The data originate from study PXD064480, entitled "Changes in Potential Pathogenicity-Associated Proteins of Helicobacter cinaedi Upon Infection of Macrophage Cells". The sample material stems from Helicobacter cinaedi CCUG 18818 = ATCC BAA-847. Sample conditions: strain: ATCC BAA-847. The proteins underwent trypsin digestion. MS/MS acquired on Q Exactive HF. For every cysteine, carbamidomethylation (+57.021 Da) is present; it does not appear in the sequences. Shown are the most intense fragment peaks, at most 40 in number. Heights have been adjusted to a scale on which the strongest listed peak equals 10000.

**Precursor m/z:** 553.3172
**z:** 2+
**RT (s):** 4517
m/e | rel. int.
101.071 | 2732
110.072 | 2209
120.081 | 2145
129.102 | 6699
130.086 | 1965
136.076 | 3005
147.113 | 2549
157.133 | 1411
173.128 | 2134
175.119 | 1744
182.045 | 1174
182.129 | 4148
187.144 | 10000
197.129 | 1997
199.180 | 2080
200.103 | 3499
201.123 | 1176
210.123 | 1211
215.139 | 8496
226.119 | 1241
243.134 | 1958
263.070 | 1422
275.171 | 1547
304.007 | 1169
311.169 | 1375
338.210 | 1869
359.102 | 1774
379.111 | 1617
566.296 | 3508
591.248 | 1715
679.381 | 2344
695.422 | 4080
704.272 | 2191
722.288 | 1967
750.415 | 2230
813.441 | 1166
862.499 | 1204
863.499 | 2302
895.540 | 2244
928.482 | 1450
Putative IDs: {"EILAIYQGAK": "secure, 99%"}
Mass error: +1.8 ppm | Explained intensity: 42% | Cleavages seen: 6 of 9 | Residues the ladder does not order: E1-I2, Y6-Q7, G8-A9
Identified fragments:
101.071,Imm-Q
129.102,y1-H2O
130.086,y1-NH3
136.076,Imm-Y
147.113,y1
201.123,y2-NH3
215.139,a2
243.134,b2
275.171,y3
338.210,b3-H2O
566.296,y5
679.381,y6
750.415,y7
863.499,y8